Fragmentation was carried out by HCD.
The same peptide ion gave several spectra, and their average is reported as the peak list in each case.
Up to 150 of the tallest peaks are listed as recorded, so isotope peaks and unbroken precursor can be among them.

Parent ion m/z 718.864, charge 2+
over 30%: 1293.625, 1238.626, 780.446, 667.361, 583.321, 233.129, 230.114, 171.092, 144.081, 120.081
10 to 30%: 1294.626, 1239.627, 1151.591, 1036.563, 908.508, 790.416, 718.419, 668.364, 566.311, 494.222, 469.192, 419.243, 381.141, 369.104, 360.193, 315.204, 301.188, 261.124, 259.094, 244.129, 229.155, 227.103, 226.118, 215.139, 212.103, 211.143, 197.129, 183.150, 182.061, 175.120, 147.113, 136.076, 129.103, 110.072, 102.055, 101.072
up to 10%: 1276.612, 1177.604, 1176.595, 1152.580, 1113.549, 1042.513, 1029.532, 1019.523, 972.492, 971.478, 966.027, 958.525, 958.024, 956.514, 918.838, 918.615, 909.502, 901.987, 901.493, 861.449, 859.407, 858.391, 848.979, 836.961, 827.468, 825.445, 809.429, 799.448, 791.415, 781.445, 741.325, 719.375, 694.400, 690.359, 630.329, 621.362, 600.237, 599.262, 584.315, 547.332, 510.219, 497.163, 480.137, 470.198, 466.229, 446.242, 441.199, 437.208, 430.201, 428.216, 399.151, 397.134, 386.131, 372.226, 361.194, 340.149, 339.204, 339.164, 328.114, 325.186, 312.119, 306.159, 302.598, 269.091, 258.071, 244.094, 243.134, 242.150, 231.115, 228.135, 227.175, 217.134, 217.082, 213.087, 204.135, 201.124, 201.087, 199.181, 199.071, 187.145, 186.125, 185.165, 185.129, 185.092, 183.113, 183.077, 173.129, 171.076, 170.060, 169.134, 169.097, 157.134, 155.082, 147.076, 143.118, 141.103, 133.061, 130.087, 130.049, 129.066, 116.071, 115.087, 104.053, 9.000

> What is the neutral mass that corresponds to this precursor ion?
The value is 1435.713 Da, the product of (m/z − 1.00728) and 2.

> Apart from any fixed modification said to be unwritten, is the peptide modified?
No modifications to list.

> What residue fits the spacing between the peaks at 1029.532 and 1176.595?
Taking the difference yields 147.063, in agreement with phenylalanine (F), residue mass 147.068.

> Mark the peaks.
102.055 imm(E)
120.081 imm(F)
129.103 y1-H2O
130.087 y1-NH3
136.076 imm(Y)
147.113 y1
186.125 y2-H2O
204.135 y2
233.129 a2
261.124 b2
301.188 y3
372.226 y4
583.321 y6
584.315 y6 13C
741.325 b6
825.445 y8
1029.532 y10
1176.595 y11
1177.604 y11 13C

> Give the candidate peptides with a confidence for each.
PYFGFEIPNAPGK (confidence 0.99)

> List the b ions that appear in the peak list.
b2 and b6.

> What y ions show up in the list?
y1, y2, y3, y4, y6, y8, y10 and y11.

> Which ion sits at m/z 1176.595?
m/z 1176.595 = y11; the last 11 residues (FGFEIPNAPGK), charge 1+.

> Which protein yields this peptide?
Methionine--tRNA ligase (metG, P00959), residues 237 to 249.